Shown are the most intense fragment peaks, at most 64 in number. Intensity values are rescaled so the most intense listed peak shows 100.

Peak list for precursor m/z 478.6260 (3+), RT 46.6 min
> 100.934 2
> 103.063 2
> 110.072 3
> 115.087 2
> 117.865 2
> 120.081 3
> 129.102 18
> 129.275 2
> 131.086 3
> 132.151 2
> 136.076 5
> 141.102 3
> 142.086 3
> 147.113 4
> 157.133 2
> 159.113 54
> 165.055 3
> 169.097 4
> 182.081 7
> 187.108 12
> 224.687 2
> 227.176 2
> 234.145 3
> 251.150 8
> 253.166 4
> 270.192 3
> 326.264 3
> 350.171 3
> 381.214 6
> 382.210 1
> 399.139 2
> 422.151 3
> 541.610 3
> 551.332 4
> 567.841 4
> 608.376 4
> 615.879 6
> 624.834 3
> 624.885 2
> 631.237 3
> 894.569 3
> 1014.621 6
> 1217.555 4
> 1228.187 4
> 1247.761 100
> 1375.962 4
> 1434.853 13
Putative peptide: SVIRPPFKKFSK
Assignment confidence: 90%
Modified residues: none; Calculated monoisotopic mass: 1432.8555 Da; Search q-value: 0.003; From protein: Dynactin subunit 5 (DCTN5, Q9BTE1); Location: 67-78; Protein's organism: Homo sapiens; Precursor neutral mass: 1432.856 Da; Residues the ladder does not order: S1-V2, R4-K9
Ions assigned:
ion	m/z
y1	147.11
y2	234.15
y3	381.21
y9 2+	567.84
y10	1247.76
b2	187.11
y1-H2O	129.10
b2-H2O	169.10
a2	159.11
int IR	270.19
int FKKF	551.33
immonium F	120.08

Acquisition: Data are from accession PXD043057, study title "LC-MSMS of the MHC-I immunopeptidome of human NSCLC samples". The sample was obtained from Homo sapiens. Proteogenomic study of the MHC class I immunopeptidome of primary non-small cell lung cancer tumors, using sample-specific RNA-seq databases to identify MHC I-associated peptides and classify them as mutated or unmutated tumor antigens. All runs are tumor samples from individual patients, some injected twice, with no treatment or control groups. Conditions of this sample: material: lung tumor tissue; clinical group: non-small cell lung carcinoma; extract: MHC class I immunoprecipitation (W6/32), eluted peptides. Keep in mind that nobody digested this sample with a protease before measuring it. The instrument in this experiment was orbitrap.